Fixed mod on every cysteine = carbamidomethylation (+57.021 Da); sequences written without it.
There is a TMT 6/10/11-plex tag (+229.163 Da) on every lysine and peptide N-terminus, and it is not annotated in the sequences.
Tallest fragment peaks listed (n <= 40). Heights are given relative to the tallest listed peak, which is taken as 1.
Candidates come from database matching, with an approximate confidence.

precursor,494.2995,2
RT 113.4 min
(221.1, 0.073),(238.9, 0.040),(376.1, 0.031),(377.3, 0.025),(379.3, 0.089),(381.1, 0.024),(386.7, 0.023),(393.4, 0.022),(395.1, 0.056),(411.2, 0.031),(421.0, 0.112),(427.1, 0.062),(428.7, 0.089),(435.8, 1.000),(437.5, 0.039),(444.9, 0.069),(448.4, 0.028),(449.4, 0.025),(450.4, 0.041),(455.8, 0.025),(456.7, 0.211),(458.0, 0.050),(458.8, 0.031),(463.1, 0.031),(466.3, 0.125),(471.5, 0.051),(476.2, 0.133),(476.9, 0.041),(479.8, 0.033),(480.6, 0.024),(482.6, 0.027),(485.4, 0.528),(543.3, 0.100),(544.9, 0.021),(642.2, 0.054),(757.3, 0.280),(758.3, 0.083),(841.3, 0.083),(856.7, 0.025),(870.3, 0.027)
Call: DVVVDLV
Posterior probability: 0.95
PTMs: only the fixed ones | Elemental formula: C42[13C]4H79N8[15N]O14 | Measured neutral mass: 986.584 Da | Specificity: one end was not made by the enzyme | Order taken from the database: D1-V3
Assigned peaks:
m/z 543.3: b(3)
m/z 642.2: b(4)
m/z 757.3: b(5)
m/z 870.3: b(6)
m/z 485.4: parent-H2O 2+
m/z 758.3: b(5) 13C

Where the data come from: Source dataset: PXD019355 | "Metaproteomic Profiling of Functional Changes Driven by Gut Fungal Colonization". organism=Mus musculus. Gnotobiotic mice were colonized with a bacterial consortium, a fungal consortium, both, or kept germ-free to study how gut fungi change the host proteome. Jejunal tissue was analysed with TMT 6-plex labelling, with several samples mixed in each run. Sample conditions: material: jejunal tissue. Protease: trypsin. Recorded with CID fragmentation (instrument: Orbitrap Fusion Lumos). Fragment tolerance: 0.5 m/z.